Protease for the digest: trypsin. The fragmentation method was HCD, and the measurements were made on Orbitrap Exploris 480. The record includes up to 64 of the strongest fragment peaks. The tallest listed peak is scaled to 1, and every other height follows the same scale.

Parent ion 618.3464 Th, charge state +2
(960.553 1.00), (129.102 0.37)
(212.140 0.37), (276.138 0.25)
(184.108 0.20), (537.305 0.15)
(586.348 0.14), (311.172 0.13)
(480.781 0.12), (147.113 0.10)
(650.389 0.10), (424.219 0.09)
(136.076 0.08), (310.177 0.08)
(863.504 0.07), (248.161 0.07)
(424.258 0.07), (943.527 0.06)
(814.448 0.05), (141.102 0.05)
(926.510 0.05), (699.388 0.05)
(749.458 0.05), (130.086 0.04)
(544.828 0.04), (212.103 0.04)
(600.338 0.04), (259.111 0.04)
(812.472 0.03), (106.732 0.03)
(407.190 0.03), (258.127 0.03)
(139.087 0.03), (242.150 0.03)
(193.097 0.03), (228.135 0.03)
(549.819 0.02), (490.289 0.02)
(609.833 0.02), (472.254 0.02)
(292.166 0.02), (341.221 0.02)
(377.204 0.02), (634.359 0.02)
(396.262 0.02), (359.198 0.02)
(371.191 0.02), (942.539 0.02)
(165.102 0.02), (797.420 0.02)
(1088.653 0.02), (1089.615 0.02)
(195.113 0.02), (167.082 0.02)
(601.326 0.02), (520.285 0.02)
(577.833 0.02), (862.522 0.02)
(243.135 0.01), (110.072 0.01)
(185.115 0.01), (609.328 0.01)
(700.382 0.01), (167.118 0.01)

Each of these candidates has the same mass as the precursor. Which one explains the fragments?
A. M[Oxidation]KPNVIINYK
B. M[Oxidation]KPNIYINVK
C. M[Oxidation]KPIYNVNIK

A. Matches (b and y ions) = 15 for A, 8 for B and 7 for C.

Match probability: 99%
Assignments: 147.113 = y1 | 310.177 = y2 | 424.219 = y3 | 537.305 = y4 | 650.389 = y5 | 749.458 = y6 | 863.504 = y7 | 960.553 = y8 | 480.781 = y8++ | 1088.653 = y9 | 544.828 = y9++ | 276.138 = b2 | 699.388 = b6 | 812.472 = b7 | 926.510 = b8 | 129.102 = y1-H2O | 130.086 = y1-NH3 | 292.166 = y2-H2O | 407.190 = y3-NH3 | 943.527 = y8-NH3 | 212.140 = b2-CH4SO | 258.127 = b2-H2O | 259.111 = b2-NH3 | 862.522 = b8-CH4SO | 586.348 = precursor-CH4SO++ | 609.833 = precursor-NH3++ | 184.108 = internal PN-CO | 212.103 = internal PN | 228.135 = internal IN | 311.172 = internal PNV | 341.221 = internal IIN | 424.258 = internal PNVI | 136.076 = Y immonium